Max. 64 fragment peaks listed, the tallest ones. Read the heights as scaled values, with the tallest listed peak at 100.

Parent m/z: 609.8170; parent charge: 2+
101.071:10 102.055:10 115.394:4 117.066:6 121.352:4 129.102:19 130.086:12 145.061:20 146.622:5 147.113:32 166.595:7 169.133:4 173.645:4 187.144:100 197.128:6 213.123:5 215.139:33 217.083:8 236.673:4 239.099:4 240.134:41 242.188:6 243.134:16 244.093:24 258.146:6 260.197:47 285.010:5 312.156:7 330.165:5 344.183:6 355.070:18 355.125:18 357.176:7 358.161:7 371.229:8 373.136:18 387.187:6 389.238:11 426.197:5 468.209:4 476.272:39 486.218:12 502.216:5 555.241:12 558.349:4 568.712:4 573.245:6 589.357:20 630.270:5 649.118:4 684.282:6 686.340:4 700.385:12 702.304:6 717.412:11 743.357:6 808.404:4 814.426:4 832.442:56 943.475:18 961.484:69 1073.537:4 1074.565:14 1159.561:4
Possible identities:
1) (+43.01)-TLEDQLSELK [uncertain, 50%]
2) (+43.01)-TLEDQLSEIK [uncertain, 50%]
The I/L forms fit the peaks equally well.
Identified fragments under the best match: immonium Q at 101.071 | immonium E at 102.055 | a1 at 117.066 | y1-H2O at 129.102 | y1-NH3 at 130.086 | b1 at 145.061 | y1 at 147.113 | LE-CO internal at 215.139 | SE internal at 217.083 | b2-H2O at 240.134 | y2-H2O at 242.188 | LE internal at 243.134 | DQ internal at 244.093 | b2 at 258.146 | y2 at 260.197 | LSE-H2O internal at 312.156 | LSE internal at 330.165 | EDQ-H2O internal at 355.125 | DQL internal at 357.176 | LED internal at 358.161 | y3-H2O at 371.229 | EDQ internal at 373.136 | b3 at 387.187 | y3 at 389.238 | y4 at 476.272 | LEDQ internal at 486.218 | b4 at 502.216 | y5 at 589.357 | b5 at 630.270 | y6-NH3 at 700.385 | y6 at 717.412 | b6 at 743.357 | y7-H2O at 814.426 | y7 at 832.442 | y8-H2O at 943.475 | y8 at 961.484 | y9 at 1074.565

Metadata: The sample was obtained from Homo sapiens. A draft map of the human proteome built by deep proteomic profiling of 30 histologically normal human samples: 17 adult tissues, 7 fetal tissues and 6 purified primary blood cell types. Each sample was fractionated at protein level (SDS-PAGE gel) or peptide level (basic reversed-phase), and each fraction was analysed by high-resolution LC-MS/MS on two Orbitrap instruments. The sample: clinical group: histologically normal; time: adult; material: esophagus; extract: basic reversed-phase peptide fractionation; method: basic reversed-phase fractionation, LTQ Orbitrap Velos; fraction: 18. Cleaved with trypsin. Fragmentation by HCD.